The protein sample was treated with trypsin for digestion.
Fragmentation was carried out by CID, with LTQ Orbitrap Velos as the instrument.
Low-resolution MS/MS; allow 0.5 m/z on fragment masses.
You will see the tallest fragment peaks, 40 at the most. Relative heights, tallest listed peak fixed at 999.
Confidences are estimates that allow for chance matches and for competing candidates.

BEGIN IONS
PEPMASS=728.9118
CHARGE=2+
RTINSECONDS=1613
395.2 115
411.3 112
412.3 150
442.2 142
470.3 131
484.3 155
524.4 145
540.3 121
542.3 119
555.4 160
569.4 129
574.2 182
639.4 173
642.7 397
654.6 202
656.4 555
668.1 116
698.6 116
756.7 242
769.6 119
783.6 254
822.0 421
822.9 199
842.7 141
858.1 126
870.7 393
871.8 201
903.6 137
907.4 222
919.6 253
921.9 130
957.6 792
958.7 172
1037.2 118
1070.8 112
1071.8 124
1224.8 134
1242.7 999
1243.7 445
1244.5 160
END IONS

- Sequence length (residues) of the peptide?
  Residues: 14.

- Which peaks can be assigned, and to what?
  {"484.3": "y4", "555.4": "y5", "656.4": "y6", "769.6": "y7", "870.7": "y8", "957.6": "y9", "1242.7": "y12", "639.4": "y6-NH3", "569.4": "b6-H2O", "871.8": "y8 iso1", "958.7": "y9 iso1", "1243.7": "y12 iso1"}

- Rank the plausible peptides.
  TIGDLSTLTASEIK(+8.01) (prob. 0.99)

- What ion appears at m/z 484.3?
  The ion y4 accounts for m/z 484.3: the last 4 residues (SEIK), charge 1+.

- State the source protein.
  Telomere-associated protein RIF1 (Rif1, Q6PR54), residues 2277 to 2290.

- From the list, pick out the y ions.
  y4, y5, y6, y7, y8, y9 and y12.

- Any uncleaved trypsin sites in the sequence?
  No, none.